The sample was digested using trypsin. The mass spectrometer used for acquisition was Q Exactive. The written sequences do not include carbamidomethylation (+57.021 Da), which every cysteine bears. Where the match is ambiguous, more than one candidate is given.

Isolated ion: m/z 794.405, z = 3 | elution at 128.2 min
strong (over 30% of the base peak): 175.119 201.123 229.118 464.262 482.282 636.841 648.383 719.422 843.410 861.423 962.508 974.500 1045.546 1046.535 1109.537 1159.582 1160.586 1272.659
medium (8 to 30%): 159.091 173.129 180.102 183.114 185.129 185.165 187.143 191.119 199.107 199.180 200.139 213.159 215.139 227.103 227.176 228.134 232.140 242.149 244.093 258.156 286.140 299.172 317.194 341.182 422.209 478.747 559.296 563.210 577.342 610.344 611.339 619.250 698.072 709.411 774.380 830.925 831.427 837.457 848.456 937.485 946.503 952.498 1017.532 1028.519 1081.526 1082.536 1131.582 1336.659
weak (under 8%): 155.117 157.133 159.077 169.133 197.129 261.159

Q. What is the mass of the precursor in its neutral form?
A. 2380.193 Da, i.e. (m/z − 1.00728) × 3.

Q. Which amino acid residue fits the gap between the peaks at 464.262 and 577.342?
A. Gap: 113.080 | Match: leucine or isoleucine (L/I) | Residue mass: 113.084

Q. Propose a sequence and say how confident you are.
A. RTPGFSGASLANLM(ox)NEAAIFAAR - 99%

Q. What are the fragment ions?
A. int(LA-CO) at 157.133, int(AS) at 159.077, int(SL-CO) at 173.129, y1 at 175.119, int(SL-H2O) at 183.114, int(LA) at 185.129, int(TP) at 199.107, int(NL-CO) at 200.139, int(SL) at 201.123, int(NL) at 228.134, int(NE) at 244.093, b2 at 258.156, int(IF) at 261.159, int(LAN) at 299.172, y3 at 317.194, b9-H2O++ at 422.209, y4 at 464.262, b10-H2O++ at 478.747, b5 at 559.296, y5 at 577.342, b13++ at 636.841, y6 at 648.383, y7 at 719.422, b8 at 774.380, y16-H2O++ at 830.925, y8-NH3 at 831.427, b9-H2O at 843.410, y8 at 848.456, b9 at 861.423, y9 at 962.508, b10 at 974.500, b11-NH3 at 1028.519, b11 at 1045.546, y10 at 1109.537, b12 at 1159.582, b12 13C at 1160.586, b13 at 1272.659, y12 at 1336.659